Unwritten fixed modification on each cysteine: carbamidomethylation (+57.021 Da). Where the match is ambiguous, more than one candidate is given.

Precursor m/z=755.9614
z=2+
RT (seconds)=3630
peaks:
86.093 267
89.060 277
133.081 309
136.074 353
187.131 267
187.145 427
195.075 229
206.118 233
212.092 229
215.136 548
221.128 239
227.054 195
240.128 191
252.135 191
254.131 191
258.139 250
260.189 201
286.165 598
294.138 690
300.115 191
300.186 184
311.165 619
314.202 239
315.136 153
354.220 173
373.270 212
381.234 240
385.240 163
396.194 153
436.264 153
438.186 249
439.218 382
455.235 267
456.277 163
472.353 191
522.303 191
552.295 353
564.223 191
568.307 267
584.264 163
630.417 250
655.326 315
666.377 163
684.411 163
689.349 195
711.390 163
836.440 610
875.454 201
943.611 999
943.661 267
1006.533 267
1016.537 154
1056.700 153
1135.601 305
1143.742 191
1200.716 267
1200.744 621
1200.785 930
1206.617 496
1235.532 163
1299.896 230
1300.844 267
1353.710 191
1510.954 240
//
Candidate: NPVGSISLLASVLLK
Posterior probability: 0.90
Mods: none
Theoretical neutral mass: 1509.9130 Da
Explained intensity: 19%
Bond coverage: 6 of 14
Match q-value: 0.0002
Measured neutral mass: 1509.908 Da
Order not shown by the fragments: N1-V3, S7-L9, A10-S11, V12-K15
Fragment ions: 943.61 = y9, 1200.74 = y12, 311.17 = b3, 568.31 = b6, 630.42 = y6, 195.08 = b2-NH3, 472.35 = y4, 1143.74 = y11, 1056.70 = y10

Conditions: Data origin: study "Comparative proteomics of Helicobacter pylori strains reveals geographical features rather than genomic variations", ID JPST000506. Sample details: organism: Helicobacter pylori. Digestion was done with trypsin.